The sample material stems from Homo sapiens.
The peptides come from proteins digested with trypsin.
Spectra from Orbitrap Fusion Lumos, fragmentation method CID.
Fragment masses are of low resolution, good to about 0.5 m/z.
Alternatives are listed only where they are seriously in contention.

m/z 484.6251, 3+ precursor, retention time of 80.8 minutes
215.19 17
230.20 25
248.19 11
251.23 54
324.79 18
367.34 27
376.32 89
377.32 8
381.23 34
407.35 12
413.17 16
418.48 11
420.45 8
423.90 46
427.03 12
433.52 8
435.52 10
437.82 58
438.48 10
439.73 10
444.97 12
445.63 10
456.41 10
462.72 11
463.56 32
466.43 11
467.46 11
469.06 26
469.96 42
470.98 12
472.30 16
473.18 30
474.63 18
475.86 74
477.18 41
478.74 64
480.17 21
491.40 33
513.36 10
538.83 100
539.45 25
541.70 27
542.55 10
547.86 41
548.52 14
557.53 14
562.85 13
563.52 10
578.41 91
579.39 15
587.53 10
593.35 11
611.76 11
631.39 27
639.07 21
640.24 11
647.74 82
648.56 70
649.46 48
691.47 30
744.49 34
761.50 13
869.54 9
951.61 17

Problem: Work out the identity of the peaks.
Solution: 376.32: y1, 491.40: y2, 578.41: y3, 691.47: y4, 951.61: y6, 251.23: b2 2+, 324.79: b3 2+, 761.50: b4, 381.23: b4 2+, 437.82: b5 2+, 538.83: b7 2+, 631.39: b3-NH3, 472.30: b6-H2O 2+, 478.74: precursor-H2O 3+, 377.32: y1 isotope, 579.39: y3 isotope

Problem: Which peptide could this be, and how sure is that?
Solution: [TMT6plex]-RDFLLSDK[TMT6plex]
Chance of being right: 0.99
Alternatives: n/a

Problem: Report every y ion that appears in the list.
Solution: y1, y2, y3, y4 and y6.